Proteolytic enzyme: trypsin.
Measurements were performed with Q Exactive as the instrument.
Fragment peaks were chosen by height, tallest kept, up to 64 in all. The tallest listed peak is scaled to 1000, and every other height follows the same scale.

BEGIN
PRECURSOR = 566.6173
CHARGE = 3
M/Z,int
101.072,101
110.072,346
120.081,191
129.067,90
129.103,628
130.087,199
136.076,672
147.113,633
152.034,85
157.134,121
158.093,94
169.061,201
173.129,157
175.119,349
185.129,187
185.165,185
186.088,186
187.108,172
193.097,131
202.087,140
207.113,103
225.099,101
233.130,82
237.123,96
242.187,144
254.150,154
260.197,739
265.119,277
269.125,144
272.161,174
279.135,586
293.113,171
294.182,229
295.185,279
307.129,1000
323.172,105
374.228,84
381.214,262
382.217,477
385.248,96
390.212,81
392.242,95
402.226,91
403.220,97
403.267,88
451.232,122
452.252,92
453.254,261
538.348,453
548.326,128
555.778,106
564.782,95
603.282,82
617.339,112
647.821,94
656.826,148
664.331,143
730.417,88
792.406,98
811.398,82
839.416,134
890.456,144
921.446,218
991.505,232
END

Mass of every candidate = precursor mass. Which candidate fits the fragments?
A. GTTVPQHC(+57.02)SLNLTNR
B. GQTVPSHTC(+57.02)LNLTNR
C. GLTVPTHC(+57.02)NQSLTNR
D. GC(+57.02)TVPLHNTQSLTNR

Option B: GQTVPSHTC(+57.02)LNLTNR.

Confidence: 99%
What each peak is:
175.119  y1
390.212  y3
617.339  y5
730.417  y6
890.456  y7
991.505  y8
564.782  y9(2+)
656.826  y11(2+)
186.088  b2
555.778  y9-H2O(2+)
647.821  y11-H2O(2+)
169.061  b2-NH3
269.125  b3-H2O
158.093  a2
101.072  Q immonium
110.072  H immonium